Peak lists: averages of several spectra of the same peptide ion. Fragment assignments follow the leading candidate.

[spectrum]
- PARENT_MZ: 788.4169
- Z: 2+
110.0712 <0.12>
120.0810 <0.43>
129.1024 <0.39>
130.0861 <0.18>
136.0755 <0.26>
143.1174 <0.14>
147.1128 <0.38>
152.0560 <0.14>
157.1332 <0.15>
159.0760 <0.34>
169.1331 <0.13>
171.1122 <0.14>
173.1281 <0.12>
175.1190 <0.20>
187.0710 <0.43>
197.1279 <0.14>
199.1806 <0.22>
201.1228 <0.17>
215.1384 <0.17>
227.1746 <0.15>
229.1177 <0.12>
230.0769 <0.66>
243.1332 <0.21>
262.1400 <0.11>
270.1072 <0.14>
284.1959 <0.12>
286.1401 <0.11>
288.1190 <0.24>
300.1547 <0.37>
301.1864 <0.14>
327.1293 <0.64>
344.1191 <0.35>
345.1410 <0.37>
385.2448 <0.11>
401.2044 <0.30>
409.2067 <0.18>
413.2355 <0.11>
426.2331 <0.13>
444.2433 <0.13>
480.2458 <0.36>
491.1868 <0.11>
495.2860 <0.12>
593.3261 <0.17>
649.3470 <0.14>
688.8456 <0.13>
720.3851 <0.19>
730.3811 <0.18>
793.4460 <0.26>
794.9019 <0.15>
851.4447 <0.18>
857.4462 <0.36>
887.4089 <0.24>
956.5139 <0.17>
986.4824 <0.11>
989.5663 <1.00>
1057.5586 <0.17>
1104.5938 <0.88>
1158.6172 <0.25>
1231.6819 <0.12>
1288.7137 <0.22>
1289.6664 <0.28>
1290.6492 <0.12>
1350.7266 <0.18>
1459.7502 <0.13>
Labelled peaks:
ion	m/z
y1 +K	147.11
y2 +D	262.14
y3 +F	409.21
y4 +A	480.25
y5 +I	593.33
y7 +SL	793.45
y9 +PV	989.57
y9^2	495.29
y10 +D	1104.59
y11 +I[Methyl]	1231.68
y12 +G	1288.71
b2 +DA	187.07
b3 +T	288.12
b4 +G	345.14
y1-H2O	129.10
y1-NH3	130.09
b3-H2O	270.11
b4-H2O	327.13
a2	159.08
int(PV-CO)	169.13
int(SL-CO)	173.13
int(PV)	197.13
int(LI-CO)	199.18
int(SL)	201.12
int(I[Methyl]D-CO)	215.14
int(LI)	227.17
int(I[Methyl]D)	243.13
int(GI[Methyl]D)	300.15
int(SLIA)	385.24
int(TGI[Methyl]D)	401.20
imm(F)	120.08
Top hit: DATGI[Methyl]DPVSLIAFDK
Conf.: 0.99
Close rivals: none
Molecular formula: C71H114N16O24 | Explained intensity: 60% | Organism: Escherichia coli | Order taken from the database: D1-A2, P7-V8, S9-L10

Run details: The sample was obtained from Escherichia coli. Tandem mass spectra were obtained by HCD.